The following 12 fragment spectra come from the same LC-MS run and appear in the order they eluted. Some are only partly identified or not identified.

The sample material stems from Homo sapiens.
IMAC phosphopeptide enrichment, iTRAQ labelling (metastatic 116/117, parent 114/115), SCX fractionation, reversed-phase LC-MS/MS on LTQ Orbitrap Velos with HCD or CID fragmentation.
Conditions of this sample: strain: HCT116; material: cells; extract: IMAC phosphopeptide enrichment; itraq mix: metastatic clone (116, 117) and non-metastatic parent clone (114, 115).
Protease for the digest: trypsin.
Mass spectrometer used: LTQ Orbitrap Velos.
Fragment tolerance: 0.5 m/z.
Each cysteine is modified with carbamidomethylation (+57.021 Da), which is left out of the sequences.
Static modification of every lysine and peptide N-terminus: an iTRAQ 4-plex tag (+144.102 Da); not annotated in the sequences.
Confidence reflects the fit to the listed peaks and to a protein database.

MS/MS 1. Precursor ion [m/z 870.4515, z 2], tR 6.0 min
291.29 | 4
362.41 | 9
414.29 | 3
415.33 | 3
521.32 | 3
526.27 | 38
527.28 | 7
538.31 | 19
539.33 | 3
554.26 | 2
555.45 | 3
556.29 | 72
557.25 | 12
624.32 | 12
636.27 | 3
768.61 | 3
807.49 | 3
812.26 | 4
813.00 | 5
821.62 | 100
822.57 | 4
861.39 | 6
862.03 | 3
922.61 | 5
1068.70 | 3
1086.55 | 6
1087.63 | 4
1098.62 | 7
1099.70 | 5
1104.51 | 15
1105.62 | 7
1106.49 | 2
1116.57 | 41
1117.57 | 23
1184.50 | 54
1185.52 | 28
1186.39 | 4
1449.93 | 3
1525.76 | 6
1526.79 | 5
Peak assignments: 291.29 -> y1 +K, 362.41 -> y2 +A, 556.29 -> y4 +GH, 922.61 -> y8, 1116.57 -> y10 +PP, 624.32 -> b3 +RRS[+79.9663], 1184.50 -> b9, 538.31 -> y4-H2O, 807.49 -> y7-H2O, 1098.62 -> y10-H2O, 526.27 -> b3-H3PO4, 1086.55 -> b9-H3PO4, 821.62 -> prec-H3PO4^2, 861.39 -> prec-H2O^2, 527.28 -> b3-H3PO4 13C, 557.25 -> y4 13C, 1087.63 -> b9-H3PO4 13C, 1099.70 -> y10-H2O 13C, 1117.57 -> y10 13C
Possible peptides: {"RRS[+79.9663]PPPGPDGHAK": "very strong"}
Chemical formula: C66[13C]6H119N24[15N]2O22P | Matched intensity: 79% | From protein: tRNA (guanine-N(7)-)-methyltransferase non-catalytic subunit WDR4 (WDR4, P57081) | Location: 389-401

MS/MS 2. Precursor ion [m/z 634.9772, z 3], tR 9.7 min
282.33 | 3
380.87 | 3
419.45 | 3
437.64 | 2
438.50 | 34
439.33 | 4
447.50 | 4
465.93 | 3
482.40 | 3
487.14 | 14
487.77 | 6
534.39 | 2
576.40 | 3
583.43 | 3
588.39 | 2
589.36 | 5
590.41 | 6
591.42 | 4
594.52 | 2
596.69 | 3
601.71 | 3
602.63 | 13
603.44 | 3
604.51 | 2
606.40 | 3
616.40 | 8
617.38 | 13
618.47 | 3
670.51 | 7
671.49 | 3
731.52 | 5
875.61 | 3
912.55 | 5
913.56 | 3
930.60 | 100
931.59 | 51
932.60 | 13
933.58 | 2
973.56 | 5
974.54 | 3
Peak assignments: 482.40 -> y4, 583.43 -> y5 +T, 670.51 -> y6 +S, 930.60 -> y8 +PY, 465.93 -> y8^2, 282.33 -> b1 +H, 419.45 -> b2 +H, 973.56 -> b5 +KS[+79.9663]D, 617.38 -> b7^2 +PY, 380.87 -> b4-H3PO4^2, 875.61 -> b5-H3PO4, 438.50 -> b5-H3PO4^2, 487.14 -> b6-H3PO4^2 or b5^2, 602.63 -> prec-H3PO4^3, 671.49 -> y6 13C, 931.59 -> y8 13C, 974.54 -> b5 13C
Possible peptides: {"HHKS[+79.9663]DPYSTGHLR": "moderate"}

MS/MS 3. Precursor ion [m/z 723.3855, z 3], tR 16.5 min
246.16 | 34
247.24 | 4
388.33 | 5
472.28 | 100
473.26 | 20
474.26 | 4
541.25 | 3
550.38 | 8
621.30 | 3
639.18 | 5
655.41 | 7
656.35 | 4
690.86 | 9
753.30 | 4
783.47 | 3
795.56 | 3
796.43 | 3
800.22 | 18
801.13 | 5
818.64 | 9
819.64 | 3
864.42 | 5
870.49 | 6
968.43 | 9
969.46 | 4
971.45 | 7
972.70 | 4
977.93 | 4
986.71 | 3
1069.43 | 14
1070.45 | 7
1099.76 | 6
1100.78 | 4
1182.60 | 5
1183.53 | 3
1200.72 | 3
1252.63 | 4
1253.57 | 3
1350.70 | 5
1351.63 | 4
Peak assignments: 246.16 -> y2 +AR, 472.28 -> y4 +PE, 639.18 -> y5 +S[+79.9663], 753.30 -> y6 +N, 968.43 -> y8 +SQ, 1069.43 -> y9 +T, 1182.60 -> y10 +I, 1350.70 -> y12 +PA, 818.64 -> b3 +KKE, 986.71 -> b5 +PA, 1099.76 -> b6 +I, 550.38 -> b6^2, 1200.72 -> b7 +T, 541.25 -> y5-H3PO4, 621.30 -> y5-H2O, 655.41 -> y6-H3PO4, 783.47 -> y7-H3PO4, 864.42 -> y7-NH3, 870.49 -> y8-H3PO4, 971.45 -> y9-H3PO4, 1252.63 -> y12-H3PO4, 800.22 -> b11-H3PO4^2, 690.86 -> prec-H3PO4^3, 473.26 -> y4 13C, 819.64 -> b3 13C, 969.46 -> y8 13C, 1070.45 -> y9 13C, 1100.78 -> b6 13C, 1183.53 -> y10 13C, 1351.63 -> y12 13C
Possible peptides: {"KKEPAITSQNS[+79.9663]PEAR": "very strong"}
Chemical formula: C81[13C]9H155N25[15N]3O31P | Matched intensity: 89% | From protein: Transcription elongation factor A protein 1 (TCEA1, P23193) | Location: 90-104

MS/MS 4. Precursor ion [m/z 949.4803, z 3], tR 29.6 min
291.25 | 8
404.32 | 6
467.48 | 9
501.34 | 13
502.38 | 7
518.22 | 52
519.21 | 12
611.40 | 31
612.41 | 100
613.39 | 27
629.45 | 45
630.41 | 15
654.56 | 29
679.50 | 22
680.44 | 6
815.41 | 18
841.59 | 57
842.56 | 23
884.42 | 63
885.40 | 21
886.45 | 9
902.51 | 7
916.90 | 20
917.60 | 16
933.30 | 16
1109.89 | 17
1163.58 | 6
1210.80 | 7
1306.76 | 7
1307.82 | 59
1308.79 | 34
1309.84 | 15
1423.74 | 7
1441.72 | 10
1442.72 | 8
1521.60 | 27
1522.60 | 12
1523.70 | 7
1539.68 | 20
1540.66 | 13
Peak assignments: 291.25 -> y1 +K, 404.32 -> y2 +L, 501.34 -> y3 +P, 629.45 -> y4 +Q, 841.59 -> y6 +PD, 1210.80 -> y8 +PK, 1307.82 -> y9 +P, 654.56 -> y9^2, 933.30 -> y13^2, 518.22 -> b3 +EED, 1539.68 -> b10, 1109.89 -> b15^2, 611.40 -> y4-H2O, 612.41 -> y4-NH3, 1441.72 -> b10-H3PO4, 1521.60 -> b10-H2O, 815.41 -> b5 or b17^3, 884.42 -> y12^2 or b6-H3PO4, 916.90 -> prec-H3PO4^3, 519.21 -> b3 13C, 613.39 -> y4-NH3 13C, 630.41 -> y4 13C, 842.56 -> y6 13C, 1308.79 -> y9 13C, 1442.72 -> b10-H3PO4 13C, 1522.60 -> b10-H2O 13C, 1540.66 -> b10 13C
Possible peptides: {"EEDCHS[+79.9663]PTSKPPKPDQPLK": "weak", "EEDCHSPT[+79.9663]SKPPKPDQPLK": "very weak", "EEDCHSPTS[+79.9663]KPPKPDQPLK": "very weak"}
From protein: Eukaryotic translation initiation factor 4B (EIF4B, P23588) | Location: 454-472

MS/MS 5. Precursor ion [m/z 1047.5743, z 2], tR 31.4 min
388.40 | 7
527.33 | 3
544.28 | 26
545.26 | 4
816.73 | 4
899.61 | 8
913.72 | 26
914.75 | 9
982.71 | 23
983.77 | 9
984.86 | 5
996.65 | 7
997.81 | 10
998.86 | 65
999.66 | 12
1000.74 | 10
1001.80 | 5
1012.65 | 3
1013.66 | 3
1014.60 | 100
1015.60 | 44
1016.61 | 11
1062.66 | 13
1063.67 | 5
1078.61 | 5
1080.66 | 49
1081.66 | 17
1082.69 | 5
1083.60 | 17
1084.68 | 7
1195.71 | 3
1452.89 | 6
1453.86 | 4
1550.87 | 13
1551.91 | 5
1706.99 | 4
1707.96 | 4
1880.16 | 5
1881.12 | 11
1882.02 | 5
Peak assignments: 388.40 -> y2 +PK, 816.73 -> y4 +KR, 913.72 -> y5 +P, 1080.66 -> y6 +S[+79.9663], 1195.71 -> y7 +D, 899.61 -> b7, 1014.60 -> b8 +D, 1706.99 -> b12, 982.71 -> y6-H3PO4, 1062.66 -> y6-H2O, 527.33 -> b4-NH3, 996.65 -> b8-H2O, 1083.60 -> b9-H3PO4, 544.28 -> b4 or y3, 1550.87 -> y10 or b11, 998.86 -> prec-H3PO4^2, 914.75 -> y5 13C, 983.77 -> y6-H3PO4 13C, 1015.60 -> b8 13C, 1081.66 -> y6 13C, 1084.68 -> b9-H3PO4 13C, 1707.96 -> b12 13C
Possible peptides: {"RAGDLLEDS[+79.9663]PKRPK": "very strong"}
Chemical formula: C79[13C]9H153N25[15N]3O28P | Matched intensity: 80% | From protein: Hepatoma-derived growth factor (HDGF, P51858) | Location: 157-170

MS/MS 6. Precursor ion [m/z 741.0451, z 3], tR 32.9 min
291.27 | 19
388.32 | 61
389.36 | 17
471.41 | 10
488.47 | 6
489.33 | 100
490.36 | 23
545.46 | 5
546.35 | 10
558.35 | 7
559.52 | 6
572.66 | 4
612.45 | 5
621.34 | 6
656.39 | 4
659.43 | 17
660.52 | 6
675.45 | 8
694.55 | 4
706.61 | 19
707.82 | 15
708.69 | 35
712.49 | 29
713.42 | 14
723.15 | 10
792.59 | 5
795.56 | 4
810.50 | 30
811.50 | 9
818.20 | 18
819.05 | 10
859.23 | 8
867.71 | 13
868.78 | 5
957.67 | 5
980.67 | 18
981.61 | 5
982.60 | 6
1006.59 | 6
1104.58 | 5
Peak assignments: 291.27 -> y1 +K, 489.33 -> y3 +PT, 656.39 -> y4 +S[+79.9663], 713.42 -> y5 +G, 810.50 -> y6 +P, 1104.58 -> y8 +FM[+15.9949], 621.34 -> y9^2 +H, 546.35 -> b2 +EK, 659.43 -> b3 +I, 980.67 -> b6 +PSH, 706.61 -> b9^2 +HFM[+15.9949], 558.35 -> y4-H3PO4, 712.49 -> y6-H3PO4, 1006.59 -> y8-H3PO4, 612.45 -> y9-H2O^2, 818.20 -> b12-H3PO4^2, 471.41 -> y3-H2O or b9^3, 708.69 -> prec-H3PO4^3, 490.36 -> y3 13C, 660.52 -> b3 13C, 811.50 -> y6 13C, 981.61 -> b6 13C
Possible peptides: {"EKIPSHHFM[+15.9949]PGS[+79.9663]PTK": "very strong"}
Chemical formula: C88[13C]9H154N24[15N]3O28PS | Matched intensity: 67% | From protein: E3 ubiquitin-protein ligase MSL2 (MSL2, Q9HCI7) | Location: 436-450

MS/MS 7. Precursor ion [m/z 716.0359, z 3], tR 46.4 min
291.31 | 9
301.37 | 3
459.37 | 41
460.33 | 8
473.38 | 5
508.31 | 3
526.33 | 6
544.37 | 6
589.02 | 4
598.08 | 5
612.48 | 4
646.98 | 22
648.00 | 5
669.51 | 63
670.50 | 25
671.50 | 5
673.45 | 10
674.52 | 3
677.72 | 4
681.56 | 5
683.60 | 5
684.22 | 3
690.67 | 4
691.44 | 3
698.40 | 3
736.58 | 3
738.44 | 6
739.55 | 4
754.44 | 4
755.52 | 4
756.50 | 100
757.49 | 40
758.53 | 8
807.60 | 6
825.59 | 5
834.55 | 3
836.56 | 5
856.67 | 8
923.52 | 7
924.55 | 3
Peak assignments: 291.31 -> y1 +K, 459.37 -> y3 +PA, 669.51 -> y5 +PL, 836.56 -> y6 +S[+79.9663], 923.52 -> y7 +S, 473.38 -> b3 +TLN, 544.37 -> b4 +A, 673.45 -> b5 +E, 612.48 -> b8^2 +T[+79.9663]PK, 738.44 -> y6-H3PO4, 825.59 -> y7-H3PO4, 598.08 -> y9-H3PO4^2, 756.50 -> b6-H3PO4, 690.67 -> b10-H3PO4^2, 646.98 -> y9^2 or b9-H2O^2, 460.33 -> y3 13C, 670.50 -> y5 13C, 674.52 -> b5 13C, 757.49 -> b6-H3PO4 13C, 924.55 -> y7 13C
Possible peptides: {"TLNAET[+79.9663]PKSS[+79.9663]PLPAK": "strong"}
Chemical formula: C80[13C]9H154N21[15N]3O32P2 | Matched intensity: 81% | From protein: 7SK snRNA methylphosphate capping enzyme (MEPCE, Q7L2J0) | Location: 208-222

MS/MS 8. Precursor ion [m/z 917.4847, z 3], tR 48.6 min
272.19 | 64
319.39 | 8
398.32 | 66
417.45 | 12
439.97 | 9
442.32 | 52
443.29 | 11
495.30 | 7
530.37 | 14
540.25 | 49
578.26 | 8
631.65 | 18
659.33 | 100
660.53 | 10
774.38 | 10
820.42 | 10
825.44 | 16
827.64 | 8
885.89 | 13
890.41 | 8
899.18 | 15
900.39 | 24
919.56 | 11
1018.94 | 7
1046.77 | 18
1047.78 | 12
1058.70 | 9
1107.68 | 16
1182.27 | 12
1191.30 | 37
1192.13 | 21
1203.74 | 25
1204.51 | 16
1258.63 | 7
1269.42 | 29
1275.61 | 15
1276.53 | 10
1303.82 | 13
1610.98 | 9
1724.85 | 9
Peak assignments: 272.19 -> y2 +PR, 540.25 -> y4 +TS[+79.9663], 1275.61 -> y12, 774.38 -> y13^2 +K, 1046.77 -> y19^2, 417.45 -> b1 +K, 530.37 -> b2 +L, 659.33 -> b3 +E, 1203.74 -> b9, 442.32 -> y4-H3PO4, 319.39 -> y5-H2O^2, 825.44 -> y9-H3PO4, 1258.63 -> y12-NH3, 398.32 -> b5-H2O^2, 827.64 -> b12-H2O^2, 1191.30 -> b20-H3PO4^2, 443.29 -> y4-H3PO4 13C, 660.53 -> b3 13C, 1276.53 -> y12 13C
Possible peptides: {"KLEPGGFGEKPVRPGGGDTS[+79.9663]PR": "strong"}
Chemical formula: C109[13C]9H193N33[15N]3O37P | Matched intensity: 66% | From protein: Protein PRRC2B (PRRC2B, Q5JSZ5) | Location: 1434-1455

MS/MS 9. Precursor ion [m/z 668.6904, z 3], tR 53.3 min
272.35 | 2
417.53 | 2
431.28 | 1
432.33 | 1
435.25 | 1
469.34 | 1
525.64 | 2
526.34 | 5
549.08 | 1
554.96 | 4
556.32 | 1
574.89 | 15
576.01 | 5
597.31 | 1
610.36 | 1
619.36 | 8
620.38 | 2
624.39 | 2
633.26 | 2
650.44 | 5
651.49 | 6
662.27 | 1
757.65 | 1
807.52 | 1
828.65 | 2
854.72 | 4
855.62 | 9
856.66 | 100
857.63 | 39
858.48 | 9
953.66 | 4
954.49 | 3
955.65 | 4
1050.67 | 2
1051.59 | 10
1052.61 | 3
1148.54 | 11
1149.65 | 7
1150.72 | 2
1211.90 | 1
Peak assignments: 272.35 -> y2 +PR, 619.36 -> y5 +PSY, 1051.59 -> y9, 1148.54 -> y10 +P, 624.39 -> y11^2 +V, 856.66 -> b6, 953.66 -> b7 +P, 620.38 -> y5 13C, 857.63 -> b6 13C, 1052.61 -> y9 13C
Possible peptides: {"KPSVGVPPPAS[+79.9663]PSYPR": "very strong"}
Chemical formula: C83[13C]6H143N22[15N]2O26P | Matched intensity: 64% | From protein: NHS-like protein 3 (NHSL3, Q9P206) | Location: 969-984

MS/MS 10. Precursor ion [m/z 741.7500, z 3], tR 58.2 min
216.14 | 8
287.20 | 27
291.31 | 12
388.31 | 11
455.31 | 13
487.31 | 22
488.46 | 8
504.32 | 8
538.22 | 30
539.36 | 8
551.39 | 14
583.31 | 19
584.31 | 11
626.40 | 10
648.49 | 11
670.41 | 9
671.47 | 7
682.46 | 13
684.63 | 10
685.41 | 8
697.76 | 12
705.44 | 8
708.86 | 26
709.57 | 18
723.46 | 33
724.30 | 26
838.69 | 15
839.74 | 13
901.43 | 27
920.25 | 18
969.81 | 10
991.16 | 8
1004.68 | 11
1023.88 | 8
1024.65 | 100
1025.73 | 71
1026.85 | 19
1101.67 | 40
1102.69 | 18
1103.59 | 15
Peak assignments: 291.31 -> y1 +K, 487.31 -> y3 +PV, 1024.65 -> y8, 1004.68 -> y17^2, 670.41 -> y17^3, 216.14 -> b1 +A, 287.20 -> b2 +A, 455.31 -> b4 +PA, 583.31 -> b5 +Q, 682.46 -> b6 +V, 626.40 -> y4-NH3, 1101.67 -> b10-H3PO4, 551.39 -> b10-H3PO4^2, 488.46 -> y3 13C, 1025.73 -> y8 13C, 1102.69 -> b10-H3PO4 13C
Possible peptides: {"AAPAQVRPPS[+79.9663]PGNIRPVK": "very strong"}
Chemical formula: C90[13C]6H164N29[15N]2O27P | Matched intensity: 52% | From protein: Ensconsin (MAP7, Q14244) | Location: 356-373

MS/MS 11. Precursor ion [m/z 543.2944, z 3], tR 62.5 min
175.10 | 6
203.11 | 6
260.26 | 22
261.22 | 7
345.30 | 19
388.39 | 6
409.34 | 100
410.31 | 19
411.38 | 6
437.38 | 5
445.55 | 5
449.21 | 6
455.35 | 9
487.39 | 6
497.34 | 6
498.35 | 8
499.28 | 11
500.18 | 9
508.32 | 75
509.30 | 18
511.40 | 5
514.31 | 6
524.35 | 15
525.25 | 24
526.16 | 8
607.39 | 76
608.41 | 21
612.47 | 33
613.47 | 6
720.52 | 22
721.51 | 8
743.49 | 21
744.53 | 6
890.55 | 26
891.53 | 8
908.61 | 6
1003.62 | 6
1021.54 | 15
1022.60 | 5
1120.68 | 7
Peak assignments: 175.10 -> y1 +R, 409.34 -> y3 +PH, 508.32 -> y4 +V, 607.39 -> y5 +V, 720.52 -> y6 +L, 345.30 -> b2 +TV, 908.61 -> b7, 1021.54 -> b8 +L, 1120.68 -> b9 +V, 612.47 -> b5-H3PO4, 890.55 -> b7-H2O, 1003.62 -> b8-H2O, 410.31 -> y3 13C, 509.30 -> y4 13C, 608.41 -> y5 13C, 613.47 -> b5-H3PO4 13C, 721.51 -> y6 13C, 891.53 -> b7-H2O 13C
Possible peptides: {"TVPST[+79.9663]PTLVVPHR": "moderate", "TVPS[+79.9663]TPTLVVPHR": "very weak"}
From protein: Nucleoprotein TPR (TPR, P12270) | Location: 2133-2145

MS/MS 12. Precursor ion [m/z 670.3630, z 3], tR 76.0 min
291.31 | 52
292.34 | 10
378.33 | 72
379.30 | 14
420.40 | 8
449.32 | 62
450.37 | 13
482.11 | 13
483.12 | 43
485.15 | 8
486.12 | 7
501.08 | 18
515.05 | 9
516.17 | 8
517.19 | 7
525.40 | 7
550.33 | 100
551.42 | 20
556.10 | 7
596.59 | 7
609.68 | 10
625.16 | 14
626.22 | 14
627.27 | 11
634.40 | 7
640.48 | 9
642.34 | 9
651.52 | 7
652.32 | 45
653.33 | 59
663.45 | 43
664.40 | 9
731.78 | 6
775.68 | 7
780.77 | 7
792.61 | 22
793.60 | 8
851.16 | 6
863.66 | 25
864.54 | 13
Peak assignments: 291.31 -> y1 +K, 378.33 -> y2 +S, 449.32 -> y3 +A, 550.33 -> y4 +T, 663.45 -> y5 +I, 792.61 -> y6 +E, 863.66 -> y7 +A, 634.40 -> y11^2, 482.11 -> b6^2, 609.68 -> b9^2 +ALA, 625.16 -> b10-H3PO4^2, 851.16 -> b14-H2O^2, 379.30 -> y2 13C, 450.37 -> y3 13C, 551.42 -> y4 13C, 664.40 -> y5 13C, 793.60 -> y6 13C
Possible peptides: {"KTGS[+79.9663]YGALAEITASK": "weak", "KT[+79.9663]GSYGALAEITASK": "very weak", "KTGSY[+79.9663]GALAEITASK": "very weak"}
From protein: Protein phosphatase 1 regulatory subunit 12A (PPP1R12A, O14974) | Location: 442-456